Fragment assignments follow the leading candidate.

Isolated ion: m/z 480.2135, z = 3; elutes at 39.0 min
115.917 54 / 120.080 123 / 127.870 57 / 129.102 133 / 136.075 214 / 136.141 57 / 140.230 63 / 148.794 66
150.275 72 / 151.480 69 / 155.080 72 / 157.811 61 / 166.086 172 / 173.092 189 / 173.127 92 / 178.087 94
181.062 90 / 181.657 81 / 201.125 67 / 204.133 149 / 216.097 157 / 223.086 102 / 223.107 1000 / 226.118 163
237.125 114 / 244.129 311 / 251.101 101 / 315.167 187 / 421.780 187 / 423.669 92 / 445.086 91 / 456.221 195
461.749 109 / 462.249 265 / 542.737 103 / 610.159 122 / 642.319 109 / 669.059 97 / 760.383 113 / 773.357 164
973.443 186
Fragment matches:
204.133,y2
456.221,y4
642.319,y6
773.357,y7
973.443,y9
251.101,b2
129.102,y1-H2O
542.737,y10-NH3²⁺
223.107,a2
136.075,imm Y
Best hit: SYSQAEMSVHDGK - almost certain
PTMs: none | Molecular formula: C59H91N17O23S | Precursor error: -0.5 ppm | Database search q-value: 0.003 | Residues whose order the peaks leave open: S1-Y2, S3-Q4, A5-E6, S8-V9, H10-D11, G12-K13

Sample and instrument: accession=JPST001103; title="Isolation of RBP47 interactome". The sample was sourced from Arabidopsis thaliana. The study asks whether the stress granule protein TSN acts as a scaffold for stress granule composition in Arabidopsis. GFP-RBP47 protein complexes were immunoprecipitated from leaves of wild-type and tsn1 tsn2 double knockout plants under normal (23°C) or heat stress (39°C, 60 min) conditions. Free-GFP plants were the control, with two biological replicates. The sample: material: leaf; extract: anti-GFP immunoprecipitate, on-bead tryptic digest. Proteins were proteolysed with trypsin. Instrument: LTQ Orbitrap.